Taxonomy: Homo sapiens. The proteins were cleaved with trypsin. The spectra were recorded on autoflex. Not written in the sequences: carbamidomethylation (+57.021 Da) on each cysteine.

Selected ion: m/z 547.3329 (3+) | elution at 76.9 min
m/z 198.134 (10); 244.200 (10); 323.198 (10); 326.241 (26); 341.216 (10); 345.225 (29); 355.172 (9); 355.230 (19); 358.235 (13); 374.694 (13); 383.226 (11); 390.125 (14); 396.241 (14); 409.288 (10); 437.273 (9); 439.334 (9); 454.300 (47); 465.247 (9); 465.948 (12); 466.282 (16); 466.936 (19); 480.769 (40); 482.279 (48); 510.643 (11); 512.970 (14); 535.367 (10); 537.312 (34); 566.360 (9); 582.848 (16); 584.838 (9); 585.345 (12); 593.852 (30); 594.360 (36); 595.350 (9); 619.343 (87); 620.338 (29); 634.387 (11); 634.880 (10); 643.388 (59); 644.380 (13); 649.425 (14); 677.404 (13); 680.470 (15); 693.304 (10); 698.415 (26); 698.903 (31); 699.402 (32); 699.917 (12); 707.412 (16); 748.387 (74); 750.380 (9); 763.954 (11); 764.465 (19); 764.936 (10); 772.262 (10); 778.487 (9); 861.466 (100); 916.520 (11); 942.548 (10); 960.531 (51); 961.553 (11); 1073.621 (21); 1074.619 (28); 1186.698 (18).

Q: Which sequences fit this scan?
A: {"LLQVLIVLEHHLGR": "firm, 99%"}

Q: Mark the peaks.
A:
* 326.241 = internal-VLI
* 341.216 = internal-LQV
* 345.225 = y3
* 355.230 = b3
* 374.694 = y6(2+)
* 437.273 = b4-NH3
* 454.300 = b4
* 465.247 = y4-NH3
* 480.769 = y8(2+)
* 482.279 = y4
* 537.312 = y9(2+)
* 584.838 = y10-H2O(2+)
* 585.345 = y10-NH3(2+)
* 593.852 = y10(2+)
* 619.343 = y5
* 634.387 = y11-H2O(2+)
* 634.880 = y11-NH3(2+)
* 643.388 = y11(2+)
* 680.470 = b6
* 698.415 = y12-H2O(2+)
* 698.903 = y12-NH3(2+)
* 699.402 = y12-NH3(2+) 13C
* 707.412 = y12(2+)
* 748.387 = y6
* 763.954 = y13(2+)
* 861.466 = y7
* 960.531 = y8
* 1073.621 = y9
* 1186.698 = y10